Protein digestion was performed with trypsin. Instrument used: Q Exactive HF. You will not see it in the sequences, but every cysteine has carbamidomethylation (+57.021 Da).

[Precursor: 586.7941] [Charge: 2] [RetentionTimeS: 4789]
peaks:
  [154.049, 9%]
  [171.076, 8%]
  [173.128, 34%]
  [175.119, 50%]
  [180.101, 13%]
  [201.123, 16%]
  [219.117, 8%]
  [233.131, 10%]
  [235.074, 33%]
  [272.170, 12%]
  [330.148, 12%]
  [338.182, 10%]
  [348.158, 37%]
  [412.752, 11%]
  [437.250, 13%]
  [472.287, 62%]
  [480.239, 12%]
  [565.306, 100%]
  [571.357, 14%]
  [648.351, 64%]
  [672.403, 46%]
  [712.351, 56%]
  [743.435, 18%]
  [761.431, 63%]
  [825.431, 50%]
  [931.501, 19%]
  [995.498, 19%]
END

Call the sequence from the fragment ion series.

Charge 2+ and m/z 586.7941 put the neutral mass of the precursor at 1171.574 Da.

y series, C-terminal end first, starting from the mass of water plus a proton (19.018):
y1 175.119: +156.101 = R
y2 338.182: +163.063 = Y
y3 437.250: +99.068 = V
y 565.306: +128.056 = a gap (could be Q, or A + G, in either order)
y 712.351: +147.045 = M(+15.99)
y 825.431: +113.080 = L/I
Final y -> MH+: 347.15 = an unresolved gap

b ions: N-terminus first, starting mass one proton (1.007):
b2 201.123: +200.116 = a gap (could be L/I + S, or T + V, in either order)
b3 348.158: +147.035 = M(+15.99)

These steps get as far as [200.116 Da]M(ox)LM(ox)[128.056 Da]VYR, leaving the gaps open. L = Leu or Ile.

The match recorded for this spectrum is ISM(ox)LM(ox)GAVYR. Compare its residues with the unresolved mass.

200.116 = IS (calculated 200.116)
128.056 = GA (calculated 128.059)
The peptide's calculated mass is 1171.573 Da.

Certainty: very high
Ions assigned:
y(5): 565.306
y(7)-CH4SO: 761.431
y(6): 712.351
y(1): 175.119
y(7): 825.431
b(3): 348.158
a(2): 173.128
int(SM(ox)): 235.074
y(9)-CH4SO: 995.498
b(2): 201.123
y(3): 437.250
b(3)-H2O: 330.148
y(2): 338.182